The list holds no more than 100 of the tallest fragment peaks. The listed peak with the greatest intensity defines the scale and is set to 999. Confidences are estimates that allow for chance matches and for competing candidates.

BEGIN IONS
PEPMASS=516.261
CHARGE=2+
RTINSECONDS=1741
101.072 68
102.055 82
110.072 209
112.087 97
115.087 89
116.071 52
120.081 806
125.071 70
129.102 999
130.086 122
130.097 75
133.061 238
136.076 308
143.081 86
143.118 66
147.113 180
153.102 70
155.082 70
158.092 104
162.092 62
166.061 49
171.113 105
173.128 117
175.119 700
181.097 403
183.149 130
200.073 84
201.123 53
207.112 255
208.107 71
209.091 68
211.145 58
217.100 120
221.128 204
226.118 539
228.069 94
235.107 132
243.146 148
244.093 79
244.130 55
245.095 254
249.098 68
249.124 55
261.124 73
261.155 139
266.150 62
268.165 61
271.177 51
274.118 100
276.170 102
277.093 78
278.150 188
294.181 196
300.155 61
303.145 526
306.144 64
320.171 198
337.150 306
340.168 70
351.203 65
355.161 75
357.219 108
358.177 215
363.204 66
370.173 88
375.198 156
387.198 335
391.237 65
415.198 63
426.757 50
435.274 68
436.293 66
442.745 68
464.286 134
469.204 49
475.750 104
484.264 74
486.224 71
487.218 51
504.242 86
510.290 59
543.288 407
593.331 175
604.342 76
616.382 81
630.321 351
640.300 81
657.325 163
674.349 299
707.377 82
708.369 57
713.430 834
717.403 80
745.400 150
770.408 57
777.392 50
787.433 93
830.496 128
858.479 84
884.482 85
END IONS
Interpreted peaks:
133.061,y1 +N
261.155,y2 +K
375.198,y3 +N
504.242,y4 +E
674.349,y6 +GL
787.433,y7 +L
884.482,y8 +P
442.745,y8++
245.095,b2 +M[+15.9949]P
358.177,b3 +L
415.198,b4 +G
657.325,b6 +LE
243.146,y2-H2O
244.130,y2-NH3
486.224,y4-H2O
487.218,y4-NH3
770.408,y7-NH3
181.097,b2-CH4SO
294.181,b3-CH4SO
340.168,b3-H2O
351.203,b4-CH4SO
464.286,b5-CH4SO
593.331,b6-CH4SO
707.377,b7-CH4SO
217.100,a2
484.264,p-CH4SO++
102.055,immonium E
Proposed peptide: M[+15.9949]PLGLENKN [fairly confident]
Modified residues: oxidation on M1
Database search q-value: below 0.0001

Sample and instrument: The sample was prepared from Drosophila melanogaster. The protease used was trypsin. Mass spectrometer Q Exactive, fragmentation HCD.